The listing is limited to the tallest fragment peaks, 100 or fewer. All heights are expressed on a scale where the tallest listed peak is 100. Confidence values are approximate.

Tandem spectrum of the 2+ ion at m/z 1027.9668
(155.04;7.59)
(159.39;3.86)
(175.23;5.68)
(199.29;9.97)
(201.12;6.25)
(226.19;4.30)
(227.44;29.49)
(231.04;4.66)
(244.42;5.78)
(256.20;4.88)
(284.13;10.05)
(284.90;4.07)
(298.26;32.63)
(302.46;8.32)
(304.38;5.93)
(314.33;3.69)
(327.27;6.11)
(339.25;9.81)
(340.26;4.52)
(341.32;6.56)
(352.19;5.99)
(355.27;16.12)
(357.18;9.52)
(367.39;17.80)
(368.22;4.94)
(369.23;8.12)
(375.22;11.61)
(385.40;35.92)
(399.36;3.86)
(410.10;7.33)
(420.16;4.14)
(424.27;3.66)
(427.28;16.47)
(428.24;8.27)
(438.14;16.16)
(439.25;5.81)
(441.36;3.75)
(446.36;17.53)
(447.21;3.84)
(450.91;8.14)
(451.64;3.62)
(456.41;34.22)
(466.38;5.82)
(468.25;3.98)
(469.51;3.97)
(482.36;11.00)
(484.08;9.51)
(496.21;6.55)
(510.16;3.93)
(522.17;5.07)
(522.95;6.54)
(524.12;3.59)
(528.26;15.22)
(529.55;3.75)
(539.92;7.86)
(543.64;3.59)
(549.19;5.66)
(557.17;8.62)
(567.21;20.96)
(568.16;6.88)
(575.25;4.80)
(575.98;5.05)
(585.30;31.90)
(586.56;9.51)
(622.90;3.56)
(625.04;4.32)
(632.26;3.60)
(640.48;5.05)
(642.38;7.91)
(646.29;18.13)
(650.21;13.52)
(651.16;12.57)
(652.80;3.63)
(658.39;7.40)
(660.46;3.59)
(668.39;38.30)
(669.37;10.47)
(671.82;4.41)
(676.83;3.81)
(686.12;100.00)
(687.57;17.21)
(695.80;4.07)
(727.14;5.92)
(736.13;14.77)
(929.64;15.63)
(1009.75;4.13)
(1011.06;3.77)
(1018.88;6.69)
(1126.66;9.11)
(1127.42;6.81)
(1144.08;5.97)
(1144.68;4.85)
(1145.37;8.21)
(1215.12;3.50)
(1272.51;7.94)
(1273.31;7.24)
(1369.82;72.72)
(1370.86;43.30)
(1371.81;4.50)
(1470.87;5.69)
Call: TGPEAETPGASGAPGEAEAAER
Match confidence: high
Competing matches: none in contention
Molecular formula: C83H131N25O36
Precursor error: +0.1 ppm
Protein: Chloride intracellular channel protein 6 (Clic6, Q8BHB9)
Organism: Mus musculus
Order not fixed by the main ion series: T1-P3, P8-A10, G12-A13, P14-E16
Ions assigned: 1369.82 y(15); 1370.86 y(15) M+1; 668.39 b(7)-H2O; 385.40 b(4); 456.41 b(5); 585.30 b(6); 567.21 b(6)-H2O; 646.29 y(6); 367.39 b(4)-H2O; 446.36 y(4); 438.14 b(5)-H2O; 929.64 y(9); 736.13 y(16)++; 375.22 y(3); 669.37 b(7)-H2O M+1; 357.18 a(4) or y(3)-H2O; 1126.66 b(13); 658.39 a(7); 568.16 b(6)-H2O M+1; 304.38 y(2); 439.25 b(5)-H2O M+1; 1470.87 y(16); 175.23 y(1); 368.22 b(4)-H2O M+1; 256.20 b(3); 1144.68 y(12); 575.25 y(5); 447.21 y(4) M+1; 529.55 y(11)++

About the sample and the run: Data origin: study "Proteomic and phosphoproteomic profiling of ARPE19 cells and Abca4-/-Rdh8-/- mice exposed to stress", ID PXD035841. The study's record names Homo sapiens and Mus musculus. The protein sample was treated with trypsin for digestion. Tandem mass spectra were obtained on Orbitrap Fusion Lumos by means of HCD fragmentation. Fragments were measured at unit resolution, so match them within 0.5 m/z.